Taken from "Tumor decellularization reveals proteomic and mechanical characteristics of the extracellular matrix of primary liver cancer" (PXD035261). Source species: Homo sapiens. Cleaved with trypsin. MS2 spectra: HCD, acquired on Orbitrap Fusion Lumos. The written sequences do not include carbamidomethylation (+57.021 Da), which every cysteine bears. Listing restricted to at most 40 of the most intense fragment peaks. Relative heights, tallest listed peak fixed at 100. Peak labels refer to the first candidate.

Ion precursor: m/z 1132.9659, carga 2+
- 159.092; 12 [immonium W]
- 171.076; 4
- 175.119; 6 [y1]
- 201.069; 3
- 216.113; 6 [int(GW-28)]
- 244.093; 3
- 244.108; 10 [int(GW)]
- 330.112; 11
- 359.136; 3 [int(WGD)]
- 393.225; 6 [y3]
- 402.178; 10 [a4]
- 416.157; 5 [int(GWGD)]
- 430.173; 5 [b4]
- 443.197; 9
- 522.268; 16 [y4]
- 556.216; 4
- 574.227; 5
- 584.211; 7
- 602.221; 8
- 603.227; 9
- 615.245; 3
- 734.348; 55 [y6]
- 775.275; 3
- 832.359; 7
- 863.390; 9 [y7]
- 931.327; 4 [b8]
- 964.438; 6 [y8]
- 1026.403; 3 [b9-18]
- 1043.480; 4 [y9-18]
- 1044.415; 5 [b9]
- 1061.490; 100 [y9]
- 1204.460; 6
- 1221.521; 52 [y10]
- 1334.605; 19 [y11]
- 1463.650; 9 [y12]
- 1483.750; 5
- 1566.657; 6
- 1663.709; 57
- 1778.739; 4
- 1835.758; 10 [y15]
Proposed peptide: EGWGDPCELCPTEPDEAFR, probability 98%
Modifications: only the fixed ones; Precursor mass error: +1.0 ppm; Matched intensity: 69%; Bond coverage: 11 of 18; Source protein: Fibrillin-1 (FBN1, P35555); Specificity: one end was not made by the enzyme; Residues whose order the peaks leave open: E1-G4, D5-C7, P14-D15, A17-F18